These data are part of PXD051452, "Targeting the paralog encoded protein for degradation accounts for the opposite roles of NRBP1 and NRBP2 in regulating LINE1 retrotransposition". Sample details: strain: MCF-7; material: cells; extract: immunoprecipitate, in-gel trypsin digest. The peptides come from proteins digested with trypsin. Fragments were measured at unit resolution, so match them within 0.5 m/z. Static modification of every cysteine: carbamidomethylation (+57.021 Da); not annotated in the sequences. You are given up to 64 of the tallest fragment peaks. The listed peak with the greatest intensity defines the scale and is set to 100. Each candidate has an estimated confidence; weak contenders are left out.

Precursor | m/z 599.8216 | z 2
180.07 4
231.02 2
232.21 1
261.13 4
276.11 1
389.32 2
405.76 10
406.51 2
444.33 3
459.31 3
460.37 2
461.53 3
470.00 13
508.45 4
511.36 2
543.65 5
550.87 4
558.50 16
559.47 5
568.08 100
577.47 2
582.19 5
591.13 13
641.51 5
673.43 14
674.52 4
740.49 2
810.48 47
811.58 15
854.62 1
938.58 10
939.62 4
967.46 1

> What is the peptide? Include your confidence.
{"LM[Oxidation]KHDVNLGR": "99%"}

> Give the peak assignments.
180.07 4 ?
231.02 2 ?
232.21 1 y2
261.13 4 b2
276.11 1 ?
389.32 2 b3
405.76 10 y7++
406.51 2 ?
444.33 3 ?
459.31 3 y4
460.37 2 ?
461.53 3 ?
470.00 13 y8++
508.45 4 b4-H2O
511.36 2 ?
543.65 5 ?
550.87 4 ?
558.50 16 y5
559.47 5 y5 isotope
568.08 100 ?
577.47 2 ?
582.19 5 ?
591.13 13 p-H2O++
641.51 5 b5
673.43 14 y6
674.52 4 y6 isotope
740.49 2 b6
810.48 47 y7
811.58 15 y7 isotope
854.62 1 ?
938.58 10 y8
939.62 4 ?
967.46 1 ?

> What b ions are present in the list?
b2, b3, b5 and b6.

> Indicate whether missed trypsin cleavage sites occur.
n = 1; after K3.

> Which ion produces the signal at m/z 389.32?
Ion: b3. m/z: 389.32. Corresponds to the first 3 residues (LMK), charge 1+.